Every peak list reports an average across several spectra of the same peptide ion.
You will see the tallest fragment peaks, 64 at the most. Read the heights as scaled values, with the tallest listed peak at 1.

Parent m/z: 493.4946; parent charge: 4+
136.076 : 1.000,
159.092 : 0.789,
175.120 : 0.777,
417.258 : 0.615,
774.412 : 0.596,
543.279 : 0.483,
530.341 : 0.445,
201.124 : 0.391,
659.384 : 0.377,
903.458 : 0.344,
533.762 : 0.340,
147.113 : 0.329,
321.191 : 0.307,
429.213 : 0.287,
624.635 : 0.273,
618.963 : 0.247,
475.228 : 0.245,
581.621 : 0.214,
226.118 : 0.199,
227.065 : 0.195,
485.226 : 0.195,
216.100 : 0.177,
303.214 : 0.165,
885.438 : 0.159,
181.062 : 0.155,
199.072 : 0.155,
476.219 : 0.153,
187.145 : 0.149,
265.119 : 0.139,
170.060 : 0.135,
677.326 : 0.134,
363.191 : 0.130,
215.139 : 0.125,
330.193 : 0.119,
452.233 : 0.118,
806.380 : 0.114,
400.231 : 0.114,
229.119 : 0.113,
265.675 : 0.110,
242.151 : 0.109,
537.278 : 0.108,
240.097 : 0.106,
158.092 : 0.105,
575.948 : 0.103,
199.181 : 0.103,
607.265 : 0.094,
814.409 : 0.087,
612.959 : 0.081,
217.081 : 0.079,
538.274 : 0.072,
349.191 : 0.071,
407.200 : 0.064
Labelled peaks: 175.120 [y1 +R]; 303.214 [y2 +K]; 417.258 [y3 +N]; 530.341 [y4 +I]; 265.675 [y4 2+]; 659.384 [y5 +E]; 330.193 [y5 2+]; 774.412 [y6 +D]; 903.458 [y7 +E]; 452.233 [y7 2+]; 533.762 [y8 2+ +Y]; 814.409 [y12 2+]; 543.279 [y12 3+]; 581.621 [y13 3+ +D]; 624.635 [y14 3+ +E]; 229.119 [b2 +VE]; 158.092 [y1-NH3]; 400.231 [y3-NH3]; 321.191 [y5-H2O 2+]; 885.438 [y7-H2O]; 201.124 [a2]; 136.076 [imm Y]
Possible identities:
1. VEDYRNKYEDEINKR - almost certain
Modifications: none | Theoretical neutral mass: 1969.9494 Da | Cleavages seen: 11 of 14 | Taxon: Homo sapiens

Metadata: Species sampled: Homo sapiens. The spectra were recorded with HCD fragmentation.